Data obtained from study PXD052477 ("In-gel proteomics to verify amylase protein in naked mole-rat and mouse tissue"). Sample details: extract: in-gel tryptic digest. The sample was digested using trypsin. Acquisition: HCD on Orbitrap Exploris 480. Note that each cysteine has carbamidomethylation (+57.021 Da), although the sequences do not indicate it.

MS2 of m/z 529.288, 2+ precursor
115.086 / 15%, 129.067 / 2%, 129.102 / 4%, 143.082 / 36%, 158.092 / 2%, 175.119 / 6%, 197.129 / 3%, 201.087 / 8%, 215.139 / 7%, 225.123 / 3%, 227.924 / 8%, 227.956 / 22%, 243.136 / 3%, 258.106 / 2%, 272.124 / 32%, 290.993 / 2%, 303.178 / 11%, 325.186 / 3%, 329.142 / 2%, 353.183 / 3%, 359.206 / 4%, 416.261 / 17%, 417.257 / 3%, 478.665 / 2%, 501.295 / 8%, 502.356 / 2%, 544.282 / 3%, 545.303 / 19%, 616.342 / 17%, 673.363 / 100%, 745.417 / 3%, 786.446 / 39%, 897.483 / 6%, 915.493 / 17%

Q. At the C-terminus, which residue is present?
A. Arginine, symbol R.

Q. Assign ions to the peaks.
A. 175.119: y1 +R, 303.178: y3 +GA, 416.261: y4 +L, 545.303: y5 +E, 616.342: y6 +A, 673.363: y7 +G, 786.446: y8 +L, 915.493: y9 +E, 143.082: b2 +AA, 272.124: b3 +E, 158.092: y1-NH3, 897.483: y9-H2O, 115.086: a2, 129.067: int(GA), 201.087: int(AE), 215.139: int(EL-CO), 225.123: int(EL-H2O), 243.136: int(EL), 258.106: int(GAE)

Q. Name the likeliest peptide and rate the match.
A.
1. AAELGAELGAR - 99%

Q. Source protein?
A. Probable imidazolonepropionase (Amdhd1, G5C0T0, Heterocephalus glaber), residues 269 to 279.

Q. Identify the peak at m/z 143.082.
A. m/z 143.082 is labelled b2, which refers to the first 2 residues (AA), charge 1+.

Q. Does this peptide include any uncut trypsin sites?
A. Missed cleavages: none.

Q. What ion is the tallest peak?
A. mz=673.363; ion=y7; description=the last 7 residues (GAELGAR), charge 1+